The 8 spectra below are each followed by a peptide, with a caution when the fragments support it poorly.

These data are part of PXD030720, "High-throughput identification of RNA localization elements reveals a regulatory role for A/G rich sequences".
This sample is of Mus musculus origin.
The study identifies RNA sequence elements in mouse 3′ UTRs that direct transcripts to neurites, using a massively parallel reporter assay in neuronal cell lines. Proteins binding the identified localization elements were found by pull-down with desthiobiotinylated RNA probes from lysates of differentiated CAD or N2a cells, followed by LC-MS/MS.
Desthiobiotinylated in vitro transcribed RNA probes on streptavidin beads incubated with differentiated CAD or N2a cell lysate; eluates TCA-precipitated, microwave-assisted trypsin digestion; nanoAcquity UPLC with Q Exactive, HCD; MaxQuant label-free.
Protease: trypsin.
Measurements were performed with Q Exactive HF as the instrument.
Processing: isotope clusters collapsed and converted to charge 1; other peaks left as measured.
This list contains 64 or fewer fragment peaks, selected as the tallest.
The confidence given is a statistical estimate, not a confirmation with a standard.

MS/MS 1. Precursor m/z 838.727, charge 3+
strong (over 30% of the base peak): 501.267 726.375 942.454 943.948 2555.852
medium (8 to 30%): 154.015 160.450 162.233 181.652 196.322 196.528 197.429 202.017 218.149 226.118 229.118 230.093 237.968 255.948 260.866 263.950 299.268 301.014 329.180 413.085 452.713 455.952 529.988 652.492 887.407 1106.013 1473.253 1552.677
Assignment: ELEQQMQQILDDTSEPQPGEAK (probable)
Protein match: Carnitine O-palmitoyltransferase 1, liver isoform (Cpt1a, P97742)
Labelled peaks: 501.27 [y5], 726.38 [y7], 942.45 [y9], 943.95 [y17(2+)], 226.12 [internal PQ], 887.41 [b7], 329.18 [y3-18], 218.15 [y2], 229.12 [internal LD]

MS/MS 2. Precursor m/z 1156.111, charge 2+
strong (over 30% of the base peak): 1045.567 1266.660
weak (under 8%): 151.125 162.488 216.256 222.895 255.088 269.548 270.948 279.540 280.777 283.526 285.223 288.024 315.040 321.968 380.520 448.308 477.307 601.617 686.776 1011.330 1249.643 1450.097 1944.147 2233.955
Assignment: unassigned

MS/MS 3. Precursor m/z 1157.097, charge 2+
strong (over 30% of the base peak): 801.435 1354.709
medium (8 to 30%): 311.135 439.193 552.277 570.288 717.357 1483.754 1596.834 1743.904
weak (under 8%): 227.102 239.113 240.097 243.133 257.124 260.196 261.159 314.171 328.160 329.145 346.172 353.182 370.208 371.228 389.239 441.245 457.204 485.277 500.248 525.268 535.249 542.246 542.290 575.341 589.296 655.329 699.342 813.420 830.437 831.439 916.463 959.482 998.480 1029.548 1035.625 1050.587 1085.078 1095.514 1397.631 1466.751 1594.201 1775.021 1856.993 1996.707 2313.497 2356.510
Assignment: EAQQLFLEPEVLDPESVELK (secure)
Protein match: Flap endonuclease 1 (Fen1, Q8C5X6)
Labelled peaks: 1354.71 [y12], 801.44 [y7], 1743.90 [y15], 1483.75 [y13], 1596.83 [y14], 311.14 [b3-18], 552.28 [b5-18], 717.36 [b6], 570.29 [b5], 439.19 [b4-18], 959.48 [b8], 457.20 [b4], 916.46 [y8], 329.15 [b3], 260.20 [y2], 655.33 [internal PESVEL], 257.12 [internal QQ], 227.10 [internal EP], 441.25 [internal AQQL], 542.25 [internal PESVE], 813.42 [b7-17], 575.34 [y5], 1029.55 [y9], 830.44 [b7], 389.24 [y3], 542.29 [a5], 371.23 [y3-18], 699.34 [b6-18], 370.21 [internal QQL], 243.13 [internal LE], 261.16 [internal LF], 328.16 [internal AQQ], 1856.99 [y16]

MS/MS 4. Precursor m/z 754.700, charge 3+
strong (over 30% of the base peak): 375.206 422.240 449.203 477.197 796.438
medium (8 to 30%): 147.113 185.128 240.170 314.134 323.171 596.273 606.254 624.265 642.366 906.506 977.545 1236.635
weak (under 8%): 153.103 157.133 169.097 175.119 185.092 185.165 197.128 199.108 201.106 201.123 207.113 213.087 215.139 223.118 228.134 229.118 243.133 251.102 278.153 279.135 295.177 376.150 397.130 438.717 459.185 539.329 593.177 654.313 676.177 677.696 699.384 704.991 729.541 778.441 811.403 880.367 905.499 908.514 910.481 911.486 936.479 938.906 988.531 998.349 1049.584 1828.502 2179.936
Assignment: LAFSTADSGGGMSGLNPGPAVPMK (probable)
Protein match: CUGBP Elav-like family member 6 (Celf6, Q7TN33)
Labelled peaks: 796.44 [y8], 375.21 [y3], 422.24 [internal PGPAV], 323.17 [internal PGPA], 642.37 [y6], 147.11 [y1], 185.13 [b2], 278.15 [y2], 157.13 [a2], 911.49 [y9 iso1], 910.48 [y9], 699.38 [y7]

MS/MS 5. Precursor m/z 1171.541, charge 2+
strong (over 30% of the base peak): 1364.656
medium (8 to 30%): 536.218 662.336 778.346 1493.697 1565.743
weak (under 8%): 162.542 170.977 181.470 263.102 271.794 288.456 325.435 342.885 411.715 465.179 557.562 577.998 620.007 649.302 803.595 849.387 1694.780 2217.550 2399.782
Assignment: DFMAALEAEPYDDIVGETVEK (probable)
Protein match: Microtubule-associated protein 4 (Map4, P27546)
Labelled peaks: 1364.66 [y12], 536.22 [b5], 1493.70 [y13], 662.34 [y6], 778.35 [b7], 263.10 [b2], 465.18 [b4], 849.39 [b8], 649.30 [b6]

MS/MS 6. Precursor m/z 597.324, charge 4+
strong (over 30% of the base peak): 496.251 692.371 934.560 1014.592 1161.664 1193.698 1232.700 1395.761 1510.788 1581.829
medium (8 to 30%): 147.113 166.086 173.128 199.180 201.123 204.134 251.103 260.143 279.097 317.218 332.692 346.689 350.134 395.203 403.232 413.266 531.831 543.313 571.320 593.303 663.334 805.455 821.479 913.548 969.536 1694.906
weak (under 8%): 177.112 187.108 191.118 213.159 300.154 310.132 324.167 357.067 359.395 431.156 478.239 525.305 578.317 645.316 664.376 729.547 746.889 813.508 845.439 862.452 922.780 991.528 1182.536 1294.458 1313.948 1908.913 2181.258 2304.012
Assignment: VSHATPVIADYAFTTLRPELGK (secure)
Protein match: GTP-binding protein 10 (Gtpbp10, Q8K013)
Labelled peaks: 1581.83 [y14], 692.37 [b7], 1395.76 [y12], 1510.79 [y13], 1014.59 [y9], 1161.66 [y10], 1232.70 [y11], 496.25 [b5], 350.13 [internal ADY], 251.10 [internal DY-28], 593.30 [b6], 1694.91 [y15], 279.10 [internal DY], 543.31 [y5], 204.13 [y2], 913.55 [y8], 147.11 [y1], 805.46 [b8], 395.20 [b4], 346.69 [b7(2+)], 403.23 [b8(2+)], 317.22 [y3], 664.38 [a7], 324.17 [b3], 991.53 [b10], 213.16 [internal VI], 746.89 [y13-18(2+)], 187.11 [b2], 300.15 [internal IAD], 525.31 [y5-18], 478.24 [b5-18]

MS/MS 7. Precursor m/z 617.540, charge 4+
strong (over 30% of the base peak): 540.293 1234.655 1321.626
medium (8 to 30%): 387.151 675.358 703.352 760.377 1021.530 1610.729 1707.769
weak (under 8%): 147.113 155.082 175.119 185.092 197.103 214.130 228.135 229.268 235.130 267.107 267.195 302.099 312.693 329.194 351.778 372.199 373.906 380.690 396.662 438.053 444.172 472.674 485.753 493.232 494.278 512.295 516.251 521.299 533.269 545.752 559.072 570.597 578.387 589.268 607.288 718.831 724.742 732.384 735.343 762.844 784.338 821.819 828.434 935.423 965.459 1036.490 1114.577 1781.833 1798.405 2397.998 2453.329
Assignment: RTGGPAYGPSSDPSTASETESEKR (probable)
Protein match: RNA-binding protein FXR2 (Fxr2, Q9WVR4)
Labelled peaks: 1321.63 [y12], 540.29 [b6], 760.38 [b8], 1707.77 [y16], 1610.73 [y15], 675.36 [a7], 703.35 [b7], 387.15 [internal PSSD], 372.20 [b4], 512.30 [a6], 175.12 [y1], 965.46 [y8], 185.09 [internal PS], 1036.49 [y9], 155.08 [internal GP], 718.83 [y13(2+)], 732.38 [a8], 516.25 [b11(2+)], 380.69 [b8(2+)], 235.13 [b5(2+)]

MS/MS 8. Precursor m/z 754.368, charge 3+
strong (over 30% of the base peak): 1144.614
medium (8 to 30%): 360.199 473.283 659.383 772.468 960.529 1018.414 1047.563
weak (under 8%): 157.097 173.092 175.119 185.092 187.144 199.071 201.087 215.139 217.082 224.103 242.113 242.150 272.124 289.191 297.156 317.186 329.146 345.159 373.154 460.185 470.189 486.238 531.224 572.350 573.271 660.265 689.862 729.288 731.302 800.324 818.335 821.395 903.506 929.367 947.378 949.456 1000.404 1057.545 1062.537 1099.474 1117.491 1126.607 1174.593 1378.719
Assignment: AEAMQEASEAVPSGMLSVLGQR (secure)
Protein match: Malonyl-CoA-acyl carrier protein transacylase, mitochondrial (Mcat, Q8R3F5)
Labelled peaks: 1144.61 [y11], 659.38 [y6], 772.47 [y7], 360.20 [y3], 1018.41 [b10], 1047.56 [y10], 960.53 [y9], 473.28 [y4], 947.38 [b9], 572.35 [y5], 272.12 [b3], 201.09 [b2], 242.11 [internal PSG], 224.10 [internal PSG-18], 373.15 [internal PSGM], 660.27 [b6], 486.24 [internal PSGML], 818.34 [b8], 1117.49 [b11], 1000.40 [b10-18], 929.37 [b9-18], 731.30 [b7], 531.22 [b5], 185.09 [internal PS], 903.51 [y8], 175.12 [y1], 1126.61 [y11-18], 329.15 [internal QEA], 157.10 [internal PS-28], 800.32 [b8-18], 573.27 [internal PSGMLS], 173.09 [a2], 199.07 [internal SE-18], 1099.47 [b11-18], 217.08 [internal SE], 460.19 [internal EAMQ]